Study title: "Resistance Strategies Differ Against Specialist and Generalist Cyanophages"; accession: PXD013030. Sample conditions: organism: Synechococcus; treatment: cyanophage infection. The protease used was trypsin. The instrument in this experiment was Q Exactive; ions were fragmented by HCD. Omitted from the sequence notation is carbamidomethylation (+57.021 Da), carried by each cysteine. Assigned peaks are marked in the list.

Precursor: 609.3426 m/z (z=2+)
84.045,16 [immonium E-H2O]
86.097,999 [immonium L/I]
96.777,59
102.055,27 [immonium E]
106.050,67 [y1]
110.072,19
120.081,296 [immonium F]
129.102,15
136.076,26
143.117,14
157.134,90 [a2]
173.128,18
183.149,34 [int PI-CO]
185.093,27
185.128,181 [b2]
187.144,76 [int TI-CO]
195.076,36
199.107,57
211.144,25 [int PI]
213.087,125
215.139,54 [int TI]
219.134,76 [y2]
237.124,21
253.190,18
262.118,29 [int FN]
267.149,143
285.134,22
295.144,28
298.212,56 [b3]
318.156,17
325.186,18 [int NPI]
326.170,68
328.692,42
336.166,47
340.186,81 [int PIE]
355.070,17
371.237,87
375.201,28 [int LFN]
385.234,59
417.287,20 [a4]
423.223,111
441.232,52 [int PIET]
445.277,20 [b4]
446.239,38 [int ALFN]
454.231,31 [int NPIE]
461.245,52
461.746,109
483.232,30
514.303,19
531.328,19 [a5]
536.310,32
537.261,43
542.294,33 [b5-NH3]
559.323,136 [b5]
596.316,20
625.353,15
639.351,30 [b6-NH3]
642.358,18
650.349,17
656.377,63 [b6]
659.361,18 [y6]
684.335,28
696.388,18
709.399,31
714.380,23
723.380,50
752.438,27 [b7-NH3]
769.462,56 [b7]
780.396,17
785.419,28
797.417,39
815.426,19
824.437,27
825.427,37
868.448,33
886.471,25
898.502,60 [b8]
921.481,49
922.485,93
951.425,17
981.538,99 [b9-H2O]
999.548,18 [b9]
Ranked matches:
1) IALFNPIETIS: firm, 99%
Elemental formula: C57H92N12O17
Calculated mass: 1216.6703 Da
Share of listed intensity explained: 59%
Bonds covered: 9 of 10
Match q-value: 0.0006
Neutral mass: 1216.671 Da
Termini: one end was not made by the enzyme